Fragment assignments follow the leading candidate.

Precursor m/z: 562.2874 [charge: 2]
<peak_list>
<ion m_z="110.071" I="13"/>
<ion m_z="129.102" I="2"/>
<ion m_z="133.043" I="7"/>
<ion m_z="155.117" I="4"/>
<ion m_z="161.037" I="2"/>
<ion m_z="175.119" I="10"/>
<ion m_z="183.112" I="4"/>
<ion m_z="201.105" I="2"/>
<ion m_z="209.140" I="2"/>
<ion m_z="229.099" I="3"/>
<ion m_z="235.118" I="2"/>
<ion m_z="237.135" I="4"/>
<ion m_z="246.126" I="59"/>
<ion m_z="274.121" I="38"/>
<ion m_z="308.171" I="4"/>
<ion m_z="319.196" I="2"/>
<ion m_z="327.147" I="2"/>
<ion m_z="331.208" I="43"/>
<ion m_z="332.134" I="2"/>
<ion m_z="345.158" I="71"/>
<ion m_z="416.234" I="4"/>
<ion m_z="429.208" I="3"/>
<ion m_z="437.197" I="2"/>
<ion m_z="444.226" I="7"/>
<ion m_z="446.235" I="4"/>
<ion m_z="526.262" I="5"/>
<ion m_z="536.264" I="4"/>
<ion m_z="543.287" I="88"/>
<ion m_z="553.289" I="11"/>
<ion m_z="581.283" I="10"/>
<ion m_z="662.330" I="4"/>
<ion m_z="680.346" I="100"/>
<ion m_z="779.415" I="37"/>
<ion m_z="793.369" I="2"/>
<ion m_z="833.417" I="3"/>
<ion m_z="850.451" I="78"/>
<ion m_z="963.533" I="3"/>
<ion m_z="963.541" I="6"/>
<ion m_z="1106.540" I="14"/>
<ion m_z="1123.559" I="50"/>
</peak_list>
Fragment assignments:
m/z 175.119: y1 +R
m/z 331.208: y3 +GV
m/z 446.235: y4 +D
m/z 543.287: y5 +P
m/z 680.346: y6 +H
m/z 779.415: y7 +V
m/z 850.451: y8 +A
m/z 963.533: y9 +L
m/z 274.121: b2 +C(+57.02)L
m/z 345.158: b3 +A
m/z 444.226: b4 +V
m/z 581.283: b5 +H
m/z 793.369: b7 +PD
m/z 429.208: y4-NH3
m/z 526.262: y5-NH3
m/z 662.330: y6-H2O
m/z 833.417: y8-NH3
m/z 327.147: b3-H2O
m/z 133.043: a1
m/z 246.126: a2
m/z 416.234: a4
m/z 553.289: a5
m/z 1123.559: precursor
m/z 209.140: VH-CO internal
m/z 235.118: HP internal
m/z 237.135: VH internal
m/z 308.171: AVH internal
m/z 110.071: immonium H
Proposed peptide: C(+57.02)LAVHPDGVR
Conf.: almost certain
Mods: carbamidomethylation on C1
Share of listed intensity explained: 93%
Bonds covered: 8 of 9
Neutral mass: 1122.560 Da
Residues whose order the peaks leave open: G8-V9

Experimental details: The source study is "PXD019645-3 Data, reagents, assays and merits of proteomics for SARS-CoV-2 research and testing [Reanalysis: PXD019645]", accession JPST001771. Experimental condition: material: cells. Proteolysis: trypsin. Source instrument: Orbitrap Fusion Lumos.